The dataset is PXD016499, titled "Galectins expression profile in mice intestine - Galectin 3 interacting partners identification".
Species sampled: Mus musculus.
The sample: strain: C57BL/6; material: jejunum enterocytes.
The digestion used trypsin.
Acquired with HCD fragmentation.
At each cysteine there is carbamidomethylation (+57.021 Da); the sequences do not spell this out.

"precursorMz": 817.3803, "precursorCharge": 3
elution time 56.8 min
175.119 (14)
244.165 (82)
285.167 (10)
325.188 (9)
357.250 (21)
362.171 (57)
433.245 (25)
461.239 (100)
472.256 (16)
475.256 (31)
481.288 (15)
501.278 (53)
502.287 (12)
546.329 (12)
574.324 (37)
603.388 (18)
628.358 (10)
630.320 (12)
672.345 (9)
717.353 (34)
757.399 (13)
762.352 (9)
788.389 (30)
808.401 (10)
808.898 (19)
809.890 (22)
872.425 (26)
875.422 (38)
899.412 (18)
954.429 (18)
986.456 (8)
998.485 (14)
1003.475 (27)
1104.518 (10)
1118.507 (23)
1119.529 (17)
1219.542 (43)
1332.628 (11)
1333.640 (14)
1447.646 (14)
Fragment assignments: 175.119: y1, 501.278: y4, 630.320: y5, 717.353: y6, 788.389: y7, 875.422: y8, 1118.507: y10, 285.167: b2, 481.288: b4, 628.358: b5, 757.399: b6, 872.425: b7, 1003.475: b8, 1104.518: b9, 1219.542: b10, 1332.628: b11, 1447.646: b12, 325.188: internal QPV, 472.256: internal QPVF, 1333.640: b11 M+1
Sequences that fit:
- RQPVFEDMTDIDQSASEPQTR: confident
Modifications: none
Molecular formula: C101H160N30O39S
Explained intensity: 44%
Cleavages seen: 16 of 20
Protein match: Interleukin-18 (Il18, P70380)
Residues: 60-80
Organism: Mus musculus